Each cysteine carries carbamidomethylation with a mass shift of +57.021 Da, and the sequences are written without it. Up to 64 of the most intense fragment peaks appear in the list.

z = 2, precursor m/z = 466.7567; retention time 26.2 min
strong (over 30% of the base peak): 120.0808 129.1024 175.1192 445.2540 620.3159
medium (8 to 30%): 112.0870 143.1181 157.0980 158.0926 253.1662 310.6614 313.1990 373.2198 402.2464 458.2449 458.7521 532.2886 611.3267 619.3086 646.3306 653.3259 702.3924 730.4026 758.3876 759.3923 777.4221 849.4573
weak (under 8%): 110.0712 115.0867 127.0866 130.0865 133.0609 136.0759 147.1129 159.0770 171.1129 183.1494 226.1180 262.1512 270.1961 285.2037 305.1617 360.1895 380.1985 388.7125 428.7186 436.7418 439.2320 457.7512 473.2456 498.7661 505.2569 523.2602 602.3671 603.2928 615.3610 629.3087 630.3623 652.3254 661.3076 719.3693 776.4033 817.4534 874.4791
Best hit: (carb)-LRPSNFR
Match confidence: 0.85
Other possibilities: another sequence or form (prob. 0.15)
Elemental formula: C40H65N15O11
Calculated mass: 931.4988 Da
Error: +0.1 ppm
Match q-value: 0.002
Protein match: Tenascin (Tnc, Q80YX1)
Location: 2095-2101
Protein's organism: Mus musculus
Precursor neutral mass: 931.499 Da
Interpreted peaks:
m/z 112.0870: R-17 immonium
m/z 120.0808: F immonium
m/z 129.1024: a1
m/z 157.0980: b1
m/z 158.0926: y1-17
m/z 175.1192: y1
m/z 285.2037: a2
m/z 305.1617: y2-17
m/z 310.6614: y5^2
m/z 313.1990: b2
m/z 380.1985: y6-17^2
m/z 388.7125: y6^2
m/z 457.7512: prec-18^2
m/z 458.2449: prec-17^2
m/z 505.2569: y4-18
m/z 523.2602: y4
m/z 603.2928: y5-17
m/z 611.3267: b5
m/z 620.3159: y5
m/z 759.3923: y6-17

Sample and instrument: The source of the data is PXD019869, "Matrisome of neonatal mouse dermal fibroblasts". The sample was obtained from Mus musculus. Sample conditions: material: extracellular matrix deposited by neonatal dermal fibroblasts; genotype: wild type; extract: decellularized matrix, urea solubilized, deglycosylated, Lys-C/trypsin digest. Proteins were digested with trypsin. The spectra were recorded on LTQ Orbitrap Velos.